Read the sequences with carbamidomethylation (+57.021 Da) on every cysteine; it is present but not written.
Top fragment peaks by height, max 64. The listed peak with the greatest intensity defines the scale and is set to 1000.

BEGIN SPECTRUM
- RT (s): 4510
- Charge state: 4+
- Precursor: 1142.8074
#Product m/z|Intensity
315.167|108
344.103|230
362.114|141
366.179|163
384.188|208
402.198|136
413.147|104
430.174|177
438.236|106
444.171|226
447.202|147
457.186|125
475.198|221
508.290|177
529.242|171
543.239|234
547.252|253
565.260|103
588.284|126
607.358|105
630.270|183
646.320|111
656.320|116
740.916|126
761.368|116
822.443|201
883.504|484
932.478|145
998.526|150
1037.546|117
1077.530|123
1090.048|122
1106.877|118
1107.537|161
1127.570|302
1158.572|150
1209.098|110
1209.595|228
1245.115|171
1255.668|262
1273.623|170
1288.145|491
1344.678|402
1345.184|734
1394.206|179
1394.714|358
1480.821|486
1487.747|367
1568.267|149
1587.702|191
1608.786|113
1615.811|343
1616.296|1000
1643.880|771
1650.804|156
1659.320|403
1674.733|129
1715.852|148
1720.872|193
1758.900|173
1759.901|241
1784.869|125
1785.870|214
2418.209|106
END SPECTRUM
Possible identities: {"GGSVTYVCGGSLISPCWVISATHCFIDYPKKEDYIVYLGR": "confident, 99%"}
Molecular formula: C207H311N51O60S3 | Precursor error: -0.2 ppm | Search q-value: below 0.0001 | Organism: Homo sapiens | Observed mass: 4567.200 Da | Order not fixed by the main ion series: G1-T5, V7-L12, P15-W17, S20-A21, C24-I26, P29-K30, Y34-I35, Y37-R40
Peak annotations: 315.167 [int(GGSL)], 362.114 [int(CGGS)], 384.188 [b5-H2O], 402.198 [b5], 444.171 [int(PCW)], 508.290 [y4], 543.239 [int(PCWV)], 547.252 [b6-H2O], 565.260 [b6], 607.358 [y5], 646.320 [b7-H2O], 656.320 [int(PCWVI)], 740.916 [y12²⁺], 822.443 [y13²⁺], 883.504 [y7], 998.526 [y8], 1077.530 [y26³⁺], 1090.048 [y17²⁺], 1127.570 [y9], 1158.572 [y18²⁺], 1209.098 [y19²⁺], 1209.595 [y19²⁺ iso1], 1255.668 [y10], 1288.145 [y21²⁺], 1344.678 [y22²⁺], 1345.184 [y22²⁺ iso1], 1394.206 [y23²⁺], 1394.714 [y23²⁺ iso1], 1480.821 [y12], 1615.811 [y26²⁺], 1643.880 [y13], 1650.804 [y27-NH3²⁺], 1659.320 [y27²⁺], 1715.852 [y28²⁺], 1758.900 [y14], 1759.901 [y14 iso1], 1785.870 [b32²⁺]

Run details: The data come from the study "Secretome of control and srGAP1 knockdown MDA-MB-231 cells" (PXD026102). The specimen is from Homo sapiens. The sample: strain: MDA-MB-231; material: conditioned medium (secretome); health: breast cancer; time: 48 h conditioning. The sample was digested using trypsin. MS instrument: Q Exactive HF.